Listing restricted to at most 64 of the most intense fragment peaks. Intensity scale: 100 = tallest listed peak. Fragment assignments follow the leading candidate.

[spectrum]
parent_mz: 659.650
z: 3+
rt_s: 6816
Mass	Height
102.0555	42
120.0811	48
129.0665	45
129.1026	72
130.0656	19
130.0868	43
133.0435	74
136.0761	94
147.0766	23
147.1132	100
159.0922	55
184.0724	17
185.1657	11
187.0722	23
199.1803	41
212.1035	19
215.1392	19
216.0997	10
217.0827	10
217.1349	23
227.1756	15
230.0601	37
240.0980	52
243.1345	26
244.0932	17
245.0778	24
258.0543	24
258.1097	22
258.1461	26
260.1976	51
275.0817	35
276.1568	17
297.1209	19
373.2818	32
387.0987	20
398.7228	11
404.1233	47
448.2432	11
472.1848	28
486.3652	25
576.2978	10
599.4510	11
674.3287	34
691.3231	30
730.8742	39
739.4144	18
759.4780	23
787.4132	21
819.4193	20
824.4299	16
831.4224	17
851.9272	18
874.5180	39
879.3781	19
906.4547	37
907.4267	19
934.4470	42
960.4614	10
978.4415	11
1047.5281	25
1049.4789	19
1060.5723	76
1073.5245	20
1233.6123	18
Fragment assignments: 147.1132 [y1]; 276.1568 [y2]; 448.2432 [y4]; 576.2978 [y5]; 691.3231 [y6]; 819.4193 [y7]; 934.4470 [y8]; 1047.5281 [y9]; 1233.6123 [y10]; 674.3287 [y11^2]; 730.8742 [y12^2]; 787.4132 [y13^2]; 851.9272 [y14^2]; 275.0817 [b2]; 404.1233 [b3]; 129.1026 [y1-H2O]; 130.0868 [y1-NH3]; 258.1461 [y2-H2O]; 130.0656 [y2-NH3^2]; 258.0543 [b2-NH3]; 387.0987 [b3-NH3]; 133.0435 [a1]; 102.0555 [immonium E]; 159.0922 [immonium W]
Hits:
* C[+57.0215]NEIINWLDKN[+0.9840]QTAEK [fairly confident]
Modifications: carbamidomethylation on C1 and deamidation on N11
Elemental formula: C84H133N23O30S
Share of listed intensity explained: 44%
Bonds covered: 13 of 15
Source protein: Heat shock cognate 71 kDa protein (HSPA8, P11142)
Location: 574-589
Organism: Homo sapiens
Precursor neutral mass: 1975.928 Da

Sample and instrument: Species of origin: Homo sapiens. The sample: material: cell line. The peptides result from digestion with trypsin. Fragmentation: HCD.